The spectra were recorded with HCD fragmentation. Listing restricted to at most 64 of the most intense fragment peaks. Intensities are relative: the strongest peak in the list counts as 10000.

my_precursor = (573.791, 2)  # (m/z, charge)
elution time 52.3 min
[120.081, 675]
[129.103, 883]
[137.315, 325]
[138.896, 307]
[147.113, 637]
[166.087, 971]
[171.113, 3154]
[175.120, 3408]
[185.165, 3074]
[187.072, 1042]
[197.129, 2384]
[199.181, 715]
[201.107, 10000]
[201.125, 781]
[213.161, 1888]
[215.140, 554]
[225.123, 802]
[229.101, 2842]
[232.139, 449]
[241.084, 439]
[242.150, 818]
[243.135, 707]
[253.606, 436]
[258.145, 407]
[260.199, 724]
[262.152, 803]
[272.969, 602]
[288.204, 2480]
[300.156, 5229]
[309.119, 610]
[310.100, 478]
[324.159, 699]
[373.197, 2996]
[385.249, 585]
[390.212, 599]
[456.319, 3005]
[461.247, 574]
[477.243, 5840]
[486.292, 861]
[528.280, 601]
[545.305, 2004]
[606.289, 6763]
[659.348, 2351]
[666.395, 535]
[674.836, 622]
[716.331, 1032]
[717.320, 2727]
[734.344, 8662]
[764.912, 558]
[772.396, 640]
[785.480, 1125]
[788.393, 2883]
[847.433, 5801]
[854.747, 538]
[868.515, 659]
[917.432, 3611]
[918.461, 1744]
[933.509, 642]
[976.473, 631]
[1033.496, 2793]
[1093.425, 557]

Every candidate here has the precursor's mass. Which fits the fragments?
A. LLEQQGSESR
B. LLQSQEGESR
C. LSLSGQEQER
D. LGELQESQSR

LGELQESQSR, choice D. Matching b and y ions: 3 for A, 3 for B, 3 for C and 11 for D.

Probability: 99%
Labelled peaks: y6 = 734.34, y5 = 606.29, y4 = 477.24, y7 = 847.43, b3 = 300.16, y1 = 175.12, b2 = 171.11, y9 = 1033.50, y6-NH3 = 717.32, int. GE = 187.07, y6-H2O = 716.33, int. LQ = 242.15, y2 = 262.15, int. EL-H2O = 225.12, int. EL = 243.14, y8 = 976.47, y3 = 390.21, int. EL-CO = 215.14